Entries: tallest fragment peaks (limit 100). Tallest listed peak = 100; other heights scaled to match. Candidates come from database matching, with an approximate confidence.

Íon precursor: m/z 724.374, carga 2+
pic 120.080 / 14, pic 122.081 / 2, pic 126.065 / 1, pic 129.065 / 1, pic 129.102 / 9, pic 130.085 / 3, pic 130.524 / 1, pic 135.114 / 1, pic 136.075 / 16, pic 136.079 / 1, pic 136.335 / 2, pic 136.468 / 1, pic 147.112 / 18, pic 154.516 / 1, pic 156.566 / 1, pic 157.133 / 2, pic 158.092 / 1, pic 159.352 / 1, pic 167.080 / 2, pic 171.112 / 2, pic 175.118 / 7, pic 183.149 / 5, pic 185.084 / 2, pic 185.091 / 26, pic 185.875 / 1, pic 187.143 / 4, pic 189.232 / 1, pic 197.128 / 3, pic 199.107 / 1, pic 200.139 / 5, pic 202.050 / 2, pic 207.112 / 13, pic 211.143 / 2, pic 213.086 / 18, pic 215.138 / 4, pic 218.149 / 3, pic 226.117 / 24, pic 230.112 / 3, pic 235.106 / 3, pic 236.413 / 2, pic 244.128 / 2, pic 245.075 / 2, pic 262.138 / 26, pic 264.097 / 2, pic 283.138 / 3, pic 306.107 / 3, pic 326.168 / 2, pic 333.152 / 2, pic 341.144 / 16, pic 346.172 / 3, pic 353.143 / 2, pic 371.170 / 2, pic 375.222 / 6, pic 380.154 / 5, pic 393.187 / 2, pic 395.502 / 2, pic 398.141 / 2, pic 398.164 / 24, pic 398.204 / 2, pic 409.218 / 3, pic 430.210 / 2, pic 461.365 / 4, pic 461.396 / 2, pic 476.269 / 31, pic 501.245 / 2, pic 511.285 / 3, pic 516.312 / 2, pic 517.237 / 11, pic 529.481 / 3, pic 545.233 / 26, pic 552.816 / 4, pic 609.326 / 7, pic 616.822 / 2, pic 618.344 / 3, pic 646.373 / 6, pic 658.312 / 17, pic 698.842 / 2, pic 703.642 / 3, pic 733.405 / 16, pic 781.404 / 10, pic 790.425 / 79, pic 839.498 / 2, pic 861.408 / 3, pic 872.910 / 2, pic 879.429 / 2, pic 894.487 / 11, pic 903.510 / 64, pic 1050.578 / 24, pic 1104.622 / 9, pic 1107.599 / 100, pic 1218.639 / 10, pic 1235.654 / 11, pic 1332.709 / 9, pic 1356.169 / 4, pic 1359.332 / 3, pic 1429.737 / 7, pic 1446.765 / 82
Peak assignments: 147.112 -> y1 | 262.138 -> y2 | 375.222 -> y3 | 476.269 -> y4 | 646.373 -> y6 | 733.405 -> y7 | 790.425 -> y8 | 903.510 -> y9 | 1050.578 -> y10 | 1107.599 -> y11 | 1235.654 -> y12 | 1332.709 -> y13 | 213.086 -> b2 | 341.144 -> b3 | 398.164 -> b4 | 545.233 -> b5 | 658.312 -> b6 | 129.102 -> y1-H2O | 130.085 -> y1-NH3 | 244.128 -> y2-H2O | 1218.639 -> y12-NH3 | 609.326 -> y12-H2O^2+ | 380.154 -> b4-H2O | 185.091 -> a2 | 517.237 -> a5 | 171.112 -> int. LG | 187.143 -> int. IT-CO | 197.128 -> int. IT-H2O | 215.138 -> int. IT | 226.117 -> int. PQ | 283.138 -> int. PQG | 333.152 -> int. QGF | 120.080 -> imm(F)
Candidates: {"DPQGFLGSGITIDK": "confident"}
Calculated monoisotopic mass: 1446.7355 Da; Matched intensity: 69%; Backbone bonds with an ion: 12 of 13; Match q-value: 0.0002; Residues whose order the peaks leave open: G9-I10

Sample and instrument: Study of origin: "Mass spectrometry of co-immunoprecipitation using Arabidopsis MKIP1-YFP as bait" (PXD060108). The sample originates from Arabidopsis thaliana. For digestion, trypsin was used. Note that the instrument was Q Exactive. The software merged each recognised isotope cluster into one peak at charge 1.